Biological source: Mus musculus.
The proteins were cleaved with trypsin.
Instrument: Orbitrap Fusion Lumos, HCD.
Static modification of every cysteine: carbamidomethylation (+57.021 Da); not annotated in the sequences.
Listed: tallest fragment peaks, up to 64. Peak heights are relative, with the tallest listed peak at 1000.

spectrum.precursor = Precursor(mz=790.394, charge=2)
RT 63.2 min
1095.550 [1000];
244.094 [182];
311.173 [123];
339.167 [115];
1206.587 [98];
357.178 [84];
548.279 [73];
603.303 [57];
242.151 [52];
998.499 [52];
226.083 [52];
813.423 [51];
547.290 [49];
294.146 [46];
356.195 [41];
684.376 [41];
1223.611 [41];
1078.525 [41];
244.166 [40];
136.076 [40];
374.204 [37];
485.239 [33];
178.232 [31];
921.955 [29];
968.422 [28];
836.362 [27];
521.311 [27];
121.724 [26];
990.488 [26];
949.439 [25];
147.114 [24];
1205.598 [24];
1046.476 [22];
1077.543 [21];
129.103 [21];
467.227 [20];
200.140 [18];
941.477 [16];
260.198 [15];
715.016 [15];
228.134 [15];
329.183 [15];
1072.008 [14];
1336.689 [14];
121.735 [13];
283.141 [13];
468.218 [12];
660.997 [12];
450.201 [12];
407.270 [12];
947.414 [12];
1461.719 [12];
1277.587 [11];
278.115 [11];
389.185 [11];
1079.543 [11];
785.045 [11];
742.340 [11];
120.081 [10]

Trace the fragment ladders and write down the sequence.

The precursor at m/z 790.394, charge 2+, has a neutral mass of 1578.773 Da.

Start at 19.018 (water plus a proton) and follow the y series from the C-terminus:
y1 147.114: +128.096 = K
y2 260.198: +113.084 = L/I
y3 407.270: +147.072 = F
y4 521.311: +114.041 = N
y5 684.376: +163.065 = Y
y6 813.423: +129.047 = E
y7 941.477: +128.054 = Q
y8 998.499: +57.022 = G
y9 1095.550: +97.051 = P
y10 1223.611: +128.061 = Q
y11 1336.689: +113.078 = L/I
From the last y ion to the intact peptide (MH+): 243.09 = a gap, perhaps D + Q, or E + N, or G + W

Take a proton (1.007) as the start and read the b series from the N-terminus:
b2 244.094: +243.087 = a gap, perhaps D + Q, or E + N, or G + W
b3 357.178: +113.084 = L/I
b4 485.239: +128.061 = Q

From these steps alone: [243.087]LQPGQEYNFLK. Each L may be isoleucine.

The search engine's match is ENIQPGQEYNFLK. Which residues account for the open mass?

EN accounts for the 243.087 gap (calc. 243.086).
Calculated mass 1578.768 Da; observed 1578.773 Da.

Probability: 99%
Fragment ions: 147.11 is y1, 260.20 is y2, 407.27 is y3, 521.31 is y4, 684.38 is y5, 813.42 is y6, 941.48 is y7, 998.50 is y8, 1095.55 is y9, 548.28 is y9^2, 1223.61 is y10, 1336.69 is y11, 244.09 is b2, 357.18 is b3, 485.24 is b4, 129.10 is y1-H2O, 1077.54 is y9-H2O, 1078.53 is y9-NH3, 1205.60 is y10-H2O, 1206.59 is y10-NH3, 603.30 is y10-H2O^2, 226.08 is b2-H2O, 339.17 is b3-H2O, 467.23 is b4-H2O, 329.18 is a3, 200.14 is NI-CO internal, 228.13 is NI internal, 242.15 is IQ internal, 278.12 is YN internal, 283.14 is QPG internal, 356.20 is NIQ internal, 120.08 is F immonium, 136.08 is Y immonium